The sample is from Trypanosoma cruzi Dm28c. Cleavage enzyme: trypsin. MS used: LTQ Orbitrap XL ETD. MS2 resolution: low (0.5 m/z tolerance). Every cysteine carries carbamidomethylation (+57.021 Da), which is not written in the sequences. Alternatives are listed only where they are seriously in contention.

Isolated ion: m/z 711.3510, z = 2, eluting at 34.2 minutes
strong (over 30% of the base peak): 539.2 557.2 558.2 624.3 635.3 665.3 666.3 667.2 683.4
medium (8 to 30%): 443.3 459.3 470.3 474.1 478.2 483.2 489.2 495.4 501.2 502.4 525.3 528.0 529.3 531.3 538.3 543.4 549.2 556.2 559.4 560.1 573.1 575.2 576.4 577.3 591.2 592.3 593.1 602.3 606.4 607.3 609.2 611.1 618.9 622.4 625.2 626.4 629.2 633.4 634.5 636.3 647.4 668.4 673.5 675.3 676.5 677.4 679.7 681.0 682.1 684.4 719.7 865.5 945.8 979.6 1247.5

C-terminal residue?
Arginine [R].

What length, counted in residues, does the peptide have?
13 residues long.

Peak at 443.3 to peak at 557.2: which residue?
The gap amounts to 113.9; the matching residue is asparagine (N) at residue mass 114.0.

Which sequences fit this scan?
VANSANCVFVANR
Est. probability: 0.98

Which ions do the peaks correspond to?
443.3 -> b5; 459.3 -> y4; 539.2 -> b6-H2O; 557.2 -> b6; 558.2 -> b6 isotope; 606.4 -> y5; 865.5 -> y7; 979.6 -> y8; 1247.5 -> b12

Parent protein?
Ribonuclease mar1 (TCDM_09331, V5AQ92), residues 28 to 40.

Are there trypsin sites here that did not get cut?
Zero missed sites.

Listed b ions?
b5, b6 and b12.